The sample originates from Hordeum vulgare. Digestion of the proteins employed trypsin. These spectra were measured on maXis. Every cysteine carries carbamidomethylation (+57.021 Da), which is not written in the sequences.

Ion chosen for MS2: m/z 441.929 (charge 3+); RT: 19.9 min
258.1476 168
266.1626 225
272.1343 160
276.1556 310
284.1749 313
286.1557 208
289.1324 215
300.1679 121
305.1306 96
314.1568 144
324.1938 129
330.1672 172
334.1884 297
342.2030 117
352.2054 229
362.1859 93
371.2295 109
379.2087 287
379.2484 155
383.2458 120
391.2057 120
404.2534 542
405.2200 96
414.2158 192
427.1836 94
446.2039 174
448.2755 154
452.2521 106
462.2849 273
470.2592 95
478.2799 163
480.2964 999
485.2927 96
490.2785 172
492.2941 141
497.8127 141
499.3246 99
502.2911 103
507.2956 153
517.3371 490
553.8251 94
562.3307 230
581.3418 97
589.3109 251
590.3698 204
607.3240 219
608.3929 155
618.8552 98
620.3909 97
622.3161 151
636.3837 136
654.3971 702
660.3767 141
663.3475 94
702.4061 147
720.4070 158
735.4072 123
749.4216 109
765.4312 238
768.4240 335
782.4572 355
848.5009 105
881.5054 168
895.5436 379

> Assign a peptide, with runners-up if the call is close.
#1 SLEVIQHLKEK (very high)

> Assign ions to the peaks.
[(258.1476, "y2-H2O"), (276.1556, "y2"), (324.1938, "int. LEV-H2O"), (330.1672, "b3"), (342.2030, "int. LEV"), (371.2295, "int. LKE"), (379.2087, "int. IQH"), (379.2484, "int. HLK"), (404.2534, "y3"), (448.2755, "y7^2"), (452.2521, "b8-NH3^2"), (478.2799, "int. VIQH"), (492.2941, "int. IQHL"), (497.8127, "y8^2"), (499.3246, "y4-H2O"), (517.3371, "y4"), (562.3307, "y9^2"), (636.3837, "y5-H2O"), (654.3971, "y5"), (765.4312, "y6-NH3"), (782.4572, "y6"), (895.5436, "y7")]

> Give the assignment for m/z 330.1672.
The signal at m/z 330.1672 is annotated b3: the first 3 residues (SLE), charge 1+.